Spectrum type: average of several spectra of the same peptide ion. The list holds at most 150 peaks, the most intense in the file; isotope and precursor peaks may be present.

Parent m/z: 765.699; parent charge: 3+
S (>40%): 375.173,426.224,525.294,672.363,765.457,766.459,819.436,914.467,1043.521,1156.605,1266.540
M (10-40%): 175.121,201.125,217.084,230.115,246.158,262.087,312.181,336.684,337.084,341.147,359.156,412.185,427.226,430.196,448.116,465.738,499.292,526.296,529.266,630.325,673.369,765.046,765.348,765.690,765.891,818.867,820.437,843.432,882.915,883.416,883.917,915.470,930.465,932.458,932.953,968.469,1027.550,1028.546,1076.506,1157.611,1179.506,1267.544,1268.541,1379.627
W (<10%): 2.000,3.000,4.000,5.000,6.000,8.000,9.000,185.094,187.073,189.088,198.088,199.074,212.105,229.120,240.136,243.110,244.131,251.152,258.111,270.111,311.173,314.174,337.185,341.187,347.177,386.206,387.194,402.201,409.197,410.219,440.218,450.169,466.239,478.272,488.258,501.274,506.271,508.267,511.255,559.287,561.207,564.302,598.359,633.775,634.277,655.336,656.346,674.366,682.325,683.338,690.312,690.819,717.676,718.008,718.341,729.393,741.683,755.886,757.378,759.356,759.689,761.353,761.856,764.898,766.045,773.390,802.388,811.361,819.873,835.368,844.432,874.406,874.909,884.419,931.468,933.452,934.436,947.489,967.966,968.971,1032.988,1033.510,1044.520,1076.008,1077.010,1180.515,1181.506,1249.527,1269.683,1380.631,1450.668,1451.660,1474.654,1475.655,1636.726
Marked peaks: 175.121 -> y1 +R, 312.181 -> y2 +H, 426.224 -> y3 +N, 525.294 -> y4 +V, 672.363 -> y5 +F, 336.684 -> y5 2+, 819.436 -> y6 +F, 410.219 -> y6 2+, 947.489 -> y7 +Q, 1033.510 -> y18 2+, 718.341 -> y19 3+ +S, 230.115 -> b3 +AAS, 359.156 -> b4 +E, 430.196 -> b5 +A, 529.266 -> b6 +V, 843.432 -> b9 +KDA, 914.467 -> b10 +A, 1027.550 -> b11 +L, 409.197 -> y3-NH3, 508.267 -> y4-NH3, 655.336 -> y5-NH3, 930.465 -> y7-NH3, 465.738 -> y7-NH3 2+, 682.325 -> y11-H2O 2+, 811.361 -> y14-NH3 2+, 212.105 -> b3-H2O, 341.147 -> b4-H2O, 412.185 -> b5-H2O, 511.255 -> b6-H2O, 402.201 -> a5, 501.274 -> a6, 187.073 -> internal DA, 189.088 -> internal SE-CO, 199.074 -> internal SE-H2O, 201.125 -> internal LS, 217.084 -> internal SE, 244.131 -> internal KD, 258.111 -> internal DAA, 386.206 -> internal KDAA, 387.194 -> internal SEAV, 337.185 -> y5 2+ isotope, 427.226 -> y3 isotope, 466.239 -> y7-NH3 2+ isotope, 526.296 -> y4 isotope, 673.369 -> y5 isotope, 674.366 -> y5 2nd isotope, 820.437 -> y6 isotope, 844.432 -> b9 isotope, 915.470 -> b10 isotope, 931.468 -> y7-NH3 isotope, 1028.546 -> b11 isotope
Peptide: AASEAVKDAALSC(ox)DQFFVNHR (99%)
Modified residues: oxidation on C13
Molecular formula: C98H151N29O33S
Theoretical neutral mass: 2294.0750 Da
Share of listed intensity explained: 43%
Cleavages seen: 15 of 20
Protein: Small ribosomal subunit protein uS2 (rpsB, P0A7V0)
Species: Escherichia coli
Stretches of unproven order: K7-A9, S12-D14

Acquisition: The sample is from Escherichia coli. Fragmentation mode: HCD.